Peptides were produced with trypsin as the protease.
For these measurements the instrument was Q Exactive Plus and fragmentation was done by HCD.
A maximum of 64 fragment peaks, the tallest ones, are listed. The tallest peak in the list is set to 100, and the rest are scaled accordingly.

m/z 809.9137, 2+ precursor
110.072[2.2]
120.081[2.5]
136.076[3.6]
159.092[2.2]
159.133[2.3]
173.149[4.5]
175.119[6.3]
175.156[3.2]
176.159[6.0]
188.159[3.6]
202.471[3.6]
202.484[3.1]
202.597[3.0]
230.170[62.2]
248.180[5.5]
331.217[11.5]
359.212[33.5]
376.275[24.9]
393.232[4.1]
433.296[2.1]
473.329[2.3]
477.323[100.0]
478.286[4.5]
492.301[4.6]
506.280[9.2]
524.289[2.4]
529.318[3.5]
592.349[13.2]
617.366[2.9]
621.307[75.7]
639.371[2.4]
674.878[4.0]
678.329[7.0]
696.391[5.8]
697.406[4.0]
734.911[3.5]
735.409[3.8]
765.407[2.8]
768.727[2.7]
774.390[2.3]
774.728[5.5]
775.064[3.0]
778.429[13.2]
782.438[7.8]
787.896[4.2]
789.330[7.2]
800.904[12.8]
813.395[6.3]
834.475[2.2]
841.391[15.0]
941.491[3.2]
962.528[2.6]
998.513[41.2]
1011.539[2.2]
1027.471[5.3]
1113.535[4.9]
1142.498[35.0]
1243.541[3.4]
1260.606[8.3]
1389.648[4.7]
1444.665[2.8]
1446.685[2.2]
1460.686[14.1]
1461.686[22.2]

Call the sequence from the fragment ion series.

The neutral mass calculated from the precursor m/z 809.9137 and charge 2+ is 1617.813 Da.

y ions: C-terminus first, starting mass water plus a proton (19.018):
y1 376.275: +357.257 = K(+229.16)
y2 477.323: +101.048 = T
y3 592.349: +115.026 = D
y4 778.429: +186.080 = W
y5 941.491: +163.062 = Y
y6 998.513: +57.022 = G
y7 1113.535: +115.022 = D
y8 1260.606: +147.071 = F
Taking the last y ion from MH+ leaves 358.21 = E with the terminal +229.16

b ions, from the N-terminus, starting at a proton (1.007):
b1 359.212: +358.205 = E with the terminal +229.16
b2 506.280: +147.068 = F
b3 621.307: +115.027 = D
b4 678.329: +57.022 = G
b5 841.391: +163.062 = Y
b6 1027.471: +186.080 = W
b7 1142.498: +115.027 = D
b8 1243.541: +101.043 = T
What remains between the final b ion and the whole peptide (MH+, less water)? 357.27 = K(+229.16)

The spectrum is assigned to [+229.1629]-EFDGYWDTK[+229.1629], calculated mass 1617.808 Da.

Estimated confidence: 0.99
Matched peaks: 477.323 -> y2 | 621.307 -> b3 | 230.170 -> intact tag | 998.513 -> y6 | 1142.498 -> b7 | 359.212 -> b1 | 376.275 -> y1 | 841.391 -> b5 | 592.349 -> y3 | 778.429 -> y4 | 800.904 -> precursor-18^2 | 331.217 -> a1 | 506.280 -> b2 | 1260.606 -> y8 | 678.329 -> b4 | 813.395 -> a5 | 1027.471 -> b6 | 1113.535 -> y7 | 478.286 -> a2 | 136.076 -> imm. Y | 1243.541 -> b8 | 941.491 -> y5 | 120.081 -> imm. F | 159.092 -> imm. W